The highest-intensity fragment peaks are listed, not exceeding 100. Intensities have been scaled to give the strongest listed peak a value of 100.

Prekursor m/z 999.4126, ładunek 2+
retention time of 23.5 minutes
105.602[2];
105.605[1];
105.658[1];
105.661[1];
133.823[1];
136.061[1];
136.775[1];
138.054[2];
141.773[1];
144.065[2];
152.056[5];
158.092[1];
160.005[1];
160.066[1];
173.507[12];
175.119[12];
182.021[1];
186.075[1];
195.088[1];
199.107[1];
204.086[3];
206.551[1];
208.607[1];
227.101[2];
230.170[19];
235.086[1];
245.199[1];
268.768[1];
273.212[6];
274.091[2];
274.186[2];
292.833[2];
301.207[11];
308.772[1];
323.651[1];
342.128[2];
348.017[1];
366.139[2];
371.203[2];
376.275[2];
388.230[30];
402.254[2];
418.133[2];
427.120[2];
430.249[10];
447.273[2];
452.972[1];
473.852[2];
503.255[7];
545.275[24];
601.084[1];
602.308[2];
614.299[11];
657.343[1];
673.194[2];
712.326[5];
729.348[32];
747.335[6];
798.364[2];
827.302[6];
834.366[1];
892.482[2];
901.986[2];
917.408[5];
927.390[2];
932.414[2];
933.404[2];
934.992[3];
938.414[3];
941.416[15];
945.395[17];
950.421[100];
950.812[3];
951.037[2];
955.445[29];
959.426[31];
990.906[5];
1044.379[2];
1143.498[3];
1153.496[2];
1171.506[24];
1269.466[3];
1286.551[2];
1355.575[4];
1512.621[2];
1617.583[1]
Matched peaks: {"y1-NH3": 158.092, "y1": 175.119, "int EP-CO": 199.107, "int EP": 227.101, "cleaved tag": 230.170, "a1": 273.212, "y2": 274.186, "b1": 301.207, "int PED": 342.128, "y3-NH3": 371.203, "y3": 388.230, "a2": 402.254, "b2": 430.249, "y4": 503.255, "b3": 545.275, "b4-H3PO4": 614.299, "y6-NH3": 712.326, "y6": 729.348, "b5": 827.302, "y8-NH3": 938.414, "b7-H3PO4": 945.395, "prec-H3PO4^2": 950.421, "y8": 955.445, "prec-NH3^2": 990.906, "y10-H2O": 1153.496, "y10": 1171.506, "b9": 1269.466, "y11": 1286.551, "y12-H3PO4": 1355.575, "b12-H3PO4": 1512.621}
Likeliest peptide: (tmt)-AEDS(ph)DSEPEPEDNVR (fairly confident, 95%)
Modified residues: a TMT 6/10/11-plex tag on the N-terminus and phosphorylation on S4; Molecular formula: C74[13C]4H122N20[15N]O38P; Calculated mass: 1996.8102 Da; Backbone bonds with an ion: 11 of 14; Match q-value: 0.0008; Source protein: 5'-3' exoribonuclease 2 (XRN2, Q9H0D6); Position in protein: 496-510; Protein's organism: Homo sapiens; Observed mass: 1996.811 Da

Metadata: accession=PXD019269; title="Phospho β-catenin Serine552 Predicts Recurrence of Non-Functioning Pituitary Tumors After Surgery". The origin of the sample is Homo sapiens. Sample conditions: material: pituitary tumour tissue; clinical group: non-functioning pituitary tumour; extract: TiO2 phosphopeptide enrichment; tmt channels: non-invasive/non-recurrent (126), invasive (127, 129), recurrent (130); fraction: bRPLC fraction 2. The enzyme used for digestion was trypsin. MS instrument: LTQ Orbitrap | fragmentation: HCD.